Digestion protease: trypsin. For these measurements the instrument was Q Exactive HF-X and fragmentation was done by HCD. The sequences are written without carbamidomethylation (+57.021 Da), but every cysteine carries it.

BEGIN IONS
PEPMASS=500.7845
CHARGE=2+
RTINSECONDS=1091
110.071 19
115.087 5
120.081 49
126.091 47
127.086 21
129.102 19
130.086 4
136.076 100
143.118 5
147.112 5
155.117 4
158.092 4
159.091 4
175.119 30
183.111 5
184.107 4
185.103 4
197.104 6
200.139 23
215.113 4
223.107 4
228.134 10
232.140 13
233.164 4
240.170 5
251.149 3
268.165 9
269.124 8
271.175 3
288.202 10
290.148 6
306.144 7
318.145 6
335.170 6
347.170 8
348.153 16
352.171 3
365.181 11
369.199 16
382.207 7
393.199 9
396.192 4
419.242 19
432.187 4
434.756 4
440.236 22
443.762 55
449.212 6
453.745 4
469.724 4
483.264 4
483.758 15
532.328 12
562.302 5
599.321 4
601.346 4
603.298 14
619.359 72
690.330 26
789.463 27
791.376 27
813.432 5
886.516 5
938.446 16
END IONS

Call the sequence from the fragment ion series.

Precursor m/z = 500.7845, charge = 2+, neutral mass = 999.554 Da.

The y ladder begins at 19.018 (water plus a proton) and is read from the C-terminus:
y1 175.119: +156.101 = R
y2 288.202: +113.083 = L/I
y3 419.242: +131.040 = M
y4 532.328: +113.086 = L/I
y5 619.359: +87.031 = S
y(n) 789.463: +170.104 = a gap (could be A + V, or G + L/I, in either order)
y(n) 886.516: +97.053 = P
Beyond the last y ion, up to the whole peptide (MH+): 114.05 = N

Result: NP(170.104 Da)SLMLR, incomplete where a mass is shown. L = Leu or Ile.

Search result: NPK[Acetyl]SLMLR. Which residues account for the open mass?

- K[Acetyl]: calculated 170.106, observed 170.104
Whole peptide: calculated 999.554 Da, measured 999.554.

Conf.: 99%
Peak labels:
y1	175.119
y2	288.202
y3	419.242
y4	532.328
y5	619.359
y6	789.463
y7	886.516
y7²⁺	443.762
b3	382.207
y1-NH3	158.092
y2-NH3	271.175
y5-H2O	601.346
y7-H2O²⁺	434.756
b3-NH3	365.181
a2	184.107
internal-PK[Acetyl]SLM	599.321
immonium K(ac)-NH3	126.091
immonium K(ac)	143.118